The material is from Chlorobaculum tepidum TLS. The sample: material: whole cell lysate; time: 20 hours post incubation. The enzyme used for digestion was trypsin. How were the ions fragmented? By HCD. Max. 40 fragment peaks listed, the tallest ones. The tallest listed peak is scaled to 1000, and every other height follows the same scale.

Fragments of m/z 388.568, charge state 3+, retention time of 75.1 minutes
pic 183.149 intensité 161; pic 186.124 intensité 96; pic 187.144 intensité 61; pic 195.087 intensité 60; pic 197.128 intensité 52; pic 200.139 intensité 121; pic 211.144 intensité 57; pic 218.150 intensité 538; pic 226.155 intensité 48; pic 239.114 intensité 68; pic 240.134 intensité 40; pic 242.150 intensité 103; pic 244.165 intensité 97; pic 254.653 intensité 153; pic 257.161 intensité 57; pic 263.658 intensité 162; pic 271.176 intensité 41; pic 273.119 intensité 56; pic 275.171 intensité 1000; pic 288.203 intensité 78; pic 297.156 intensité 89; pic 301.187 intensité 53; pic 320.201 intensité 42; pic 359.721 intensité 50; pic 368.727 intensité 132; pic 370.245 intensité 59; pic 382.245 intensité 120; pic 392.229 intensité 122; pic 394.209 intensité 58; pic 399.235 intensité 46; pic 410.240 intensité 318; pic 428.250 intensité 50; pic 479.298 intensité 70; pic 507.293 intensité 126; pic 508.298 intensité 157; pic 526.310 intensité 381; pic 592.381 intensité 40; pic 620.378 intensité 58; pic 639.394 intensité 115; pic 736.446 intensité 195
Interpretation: EGKIPLHTLR
Assignment confidence: 90%
Modified residues: none | Chemical formula: C52H90N16O14 | Monoisotopic mass: 1162.6822 Da | Explained intensity: 47% | Bond coverage: 4 of 9 | Species: Chlorobaculum tepidum | Observed mass: 1162.682 Da | Residues the ladder does not order: E1-I4, H7-T8, L9-R10
Annotation:
pic 183.149 intensité 161 <internal-IP-28>; pic 186.124 intensité 96 <y(3)-18^2>; pic 187.144 intensité 61 <?>; pic 195.087 intensité 60 <?>; pic 197.128 intensité 52 <?>; pic 200.139 intensité 121 <?>; pic 211.144 intensité 57 <internal-IP>; pic 218.150 intensité 538 <?>; pic 226.155 intensité 48 <?>; pic 239.114 intensité 68 <internal-HT>; pic 240.134 intensité 40 <?>; pic 242.150 intensité 103 <?>; pic 244.165 intensité 97 <?>; pic 254.653 intensité 153 <y(4)-18^2>; pic 257.161 intensité 57 <?>; pic 263.658 intensité 162 <y(4)^2>; pic 271.176 intensité 41 <y(2)-17>; pic 273.119 intensité 56 <?>; pic 275.171 intensité 1000 <?>; pic 288.203 intensité 78 <y(2)>; pic 297.156 intensité 89 <b(3)-18>; pic 301.187 intensité 53 <?>; pic 320.201 intensité 42 <y(5)^2>; pic 359.721 intensité 50 <y(6)-18^2>; pic 368.727 intensité 132 <y(6)^2>; pic 370.245 intensité 59 <?>; pic 382.245 intensité 120 <?>; pic 392.229 intensité 122 <?>; pic 394.209 intensité 58 <?>; pic 399.235 intensité 46 <?>; pic 410.240 intensité 318 <b(4)-18>; pic 428.250 intensité 50 <b(4)>; pic 479.298 intensité 70 <?>; pic 507.293 intensité 126 <b(5)-18>; pic 508.298 intensité 157 <y(4)-18>; pic 526.310 intensité 381 <y(4)>; pic 592.381 intensité 40 <?>; pic 620.378 intensité 58 <b(6)-18>; pic 639.394 intensité 115 <y(5)>; pic 736.446 intensité 195 <y(6)>